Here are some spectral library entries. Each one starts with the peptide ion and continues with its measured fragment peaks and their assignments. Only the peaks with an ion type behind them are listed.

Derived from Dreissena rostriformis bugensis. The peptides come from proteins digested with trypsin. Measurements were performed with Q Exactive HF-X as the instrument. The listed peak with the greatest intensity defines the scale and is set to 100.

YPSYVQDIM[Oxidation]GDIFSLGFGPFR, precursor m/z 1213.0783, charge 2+
101.072: I = 15 immonium Q
120.081: I = 19 immonium F
136.076: I = 51 immonium Y
167.082: I = 16 int. PS-H2O
175.120: I = 29 y(1)
185.092: I = 40 int. PS
228.134: I = 17 int. VQ
233.130: I = 34 a(2)
244.095: I = 15 int. QD
261.124: I = 33 b(2)
320.165: I = 15 a(3)
330.144: I = 72 b(3)-H2O
348.156: I = 100 b(3)
419.234: I = 43 y(3)
447.225: I = 57 int. PSYV
476.263: I = 37 y(4)
483.227: I = 35 a(4)
493.210: I = 30 b(4)-H2O
511.223: I = 30 b(4)
575.286: I = 29 int. PSYVQ
610.290: I = 27 b(5)
623.333: I = 14 y(5)
680.349: I = 72 y(6)
690.313: I = 28 int. PSYVQD
710.352: I = 17 a(6)
738.343: I = 17 b(6)
793.444: I = 24 y(7)
853.376: I = 41 b(7)
880.471: I = 47 y(8)
1027.534: I = 48 y(9)
1140.621: I = 56 y(10)
1255.658: I = 23 y(11)
1312.664: I = 68 y(12)
1395.706: I = 66 y(13)-CH4SO
1459.721: I = 27 y(13)
1460.723: I = 33 y(13) isotope
1623.812: I = 34 y(15)-CH4SO
1687.814: I = 20 y(15)
1751.879: I = 14 y(16)-CH4SO
1815.877: I = 20 y(16)
P(correct): 0.99

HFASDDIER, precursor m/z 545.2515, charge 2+
102.055: I = 19 immonium E
110.072: I = 100 immonium H
120.081: I = 15 immonium F
175.119: I = 63 y(1)
257.139: I = 29 a(2)
285.133: I = 26 b(2)
417.248: I = 14 y(3)
532.272: I = 8 y(4)
786.342: I = 9 b(7)
805.367: I = 42 y(7)
952.438: I = 33 y(8)
P(correct): 0.99